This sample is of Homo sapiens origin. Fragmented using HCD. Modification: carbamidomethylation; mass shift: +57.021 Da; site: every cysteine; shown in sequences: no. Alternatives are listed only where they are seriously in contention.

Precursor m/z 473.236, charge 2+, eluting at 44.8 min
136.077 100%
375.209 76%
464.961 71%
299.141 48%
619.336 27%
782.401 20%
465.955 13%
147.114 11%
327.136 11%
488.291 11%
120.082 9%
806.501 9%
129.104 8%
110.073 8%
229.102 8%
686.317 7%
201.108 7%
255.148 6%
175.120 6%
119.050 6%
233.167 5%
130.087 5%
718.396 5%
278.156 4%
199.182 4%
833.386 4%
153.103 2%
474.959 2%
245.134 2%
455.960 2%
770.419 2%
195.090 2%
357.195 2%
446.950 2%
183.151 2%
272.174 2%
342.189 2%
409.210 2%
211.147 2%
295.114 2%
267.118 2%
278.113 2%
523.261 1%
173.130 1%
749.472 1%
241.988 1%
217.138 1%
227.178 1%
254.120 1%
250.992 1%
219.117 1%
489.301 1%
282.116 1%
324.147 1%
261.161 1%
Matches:
#1 YYMLPMK [99%]
Modified residues: none
Theoretical neutral mass: 944.4500 Da
Share of listed intensity explained: 65%
Taxon: Homo sapiens
Measured neutral mass: 944.457 Da
Peak identities:
136.077 100% (Y immonium)
375.209 76% (y3)
464.961 71% (unknown)
299.141 48% (a2)
619.336 27% (y5)
782.401 20% (y6)
465.955 13% (unknown)
147.114 11% (y1)
327.136 11% (b2)
488.291 11% (y4)
120.082 9% (unknown)
806.501 9% (unknown)
129.104 8% (y1-H2O)
110.073 8% (unknown)
229.102 8% (internal PM)
686.317 7% (unknown)
201.108 7% (internal PM-CO)
255.148 6% (unknown)
175.120 6% (unknown)
119.050 6% (unknown)
233.167 5% (unknown)
130.087 5% (y1-NH3)
718.396 5% (unknown)
278.156 4% (y2)
199.182 4% (unknown)
833.386 4% (unknown)
153.103 2% (unknown)
474.959 2% (unknown)
245.134 2% (internal ML)
455.960 2% (unknown)
770.419 2% (unknown)
195.090 2% (unknown)
357.195 2% (y3-H2O)
446.950 2% (unknown)
183.151 2% (internal LP-CO)
272.174 2% (unknown)
342.189 2% (internal MLP)
409.210 2% (unknown)
211.147 2% (internal LP)
295.114 2% (internal YM)
267.118 2% (internal YM-CO)
278.113 2% (unknown)
523.261 1% (unknown)
173.130 1% (unknown)
749.472 1% (unknown)
241.988 1% (unknown)
217.138 1% (internal ML-CO)
227.178 1% (unknown)
254.120 1% (unknown)
250.992 1% (unknown)
219.117 1% (unknown)
489.301 1% (unknown)
282.116 1% (unknown)
324.147 1% (unknown)
261.161 1% (unknown)